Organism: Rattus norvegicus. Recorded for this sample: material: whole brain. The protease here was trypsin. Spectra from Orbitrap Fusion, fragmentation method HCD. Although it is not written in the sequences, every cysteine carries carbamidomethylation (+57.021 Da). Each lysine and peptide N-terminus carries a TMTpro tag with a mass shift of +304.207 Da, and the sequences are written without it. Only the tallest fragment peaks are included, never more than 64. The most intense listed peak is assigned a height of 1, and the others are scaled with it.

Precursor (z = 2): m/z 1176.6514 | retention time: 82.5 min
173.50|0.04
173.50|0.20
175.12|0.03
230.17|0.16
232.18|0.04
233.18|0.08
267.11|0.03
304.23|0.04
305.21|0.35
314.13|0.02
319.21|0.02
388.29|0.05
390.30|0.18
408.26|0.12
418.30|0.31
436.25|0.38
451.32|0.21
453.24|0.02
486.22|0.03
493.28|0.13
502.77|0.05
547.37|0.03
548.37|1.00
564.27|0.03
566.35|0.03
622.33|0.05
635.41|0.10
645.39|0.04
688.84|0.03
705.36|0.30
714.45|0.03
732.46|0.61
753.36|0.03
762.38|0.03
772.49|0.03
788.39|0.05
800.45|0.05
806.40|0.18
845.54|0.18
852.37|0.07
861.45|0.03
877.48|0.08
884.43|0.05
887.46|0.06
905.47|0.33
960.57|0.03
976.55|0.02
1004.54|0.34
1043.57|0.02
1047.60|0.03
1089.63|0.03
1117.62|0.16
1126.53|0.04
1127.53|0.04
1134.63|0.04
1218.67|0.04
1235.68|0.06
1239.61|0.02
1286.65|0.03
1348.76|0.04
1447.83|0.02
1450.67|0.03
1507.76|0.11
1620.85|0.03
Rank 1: MGPDTVVITSSDLPSPK
Posterior probability: 99%
Other candidates: none in contention
Formula: C91[13C]14H176N20[15N]4O33S | Calculated mass: 2351.2903 Da | Precursor mass error: -0.9 ppm | Order taken from the database: P3-D4
Peak assignments: {"whole tag": 305.21, "PDT internal": 314.13, "a(1)": 408.26, "b(1)": 436.25, "y(1)": 451.32, "b(2)": 493.28, "y(2)": 548.37, "y(3)": 635.41, "b(4)": 705.36, "y(4)-H2O": 714.45, "y(4)": 732.46, "b(5)-H2O": 788.39, "b(5)": 806.40, "y(5)": 845.54, "a(6)": 877.48, "b(6)-H2O": 887.46, "b(6)": 905.47, "y(6)": 960.57, "a(7)": 976.55, "b(7)": 1004.54, "y(7)": 1047.60, "a(8)": 1089.63, "b(8)": 1117.62, "y(8)": 1134.63, "b(9)": 1218.67, "y(9)": 1235.68, "y(10)": 1348.76, "y(11)": 1447.83, "b(12)": 1507.76, "b(13)": 1620.85}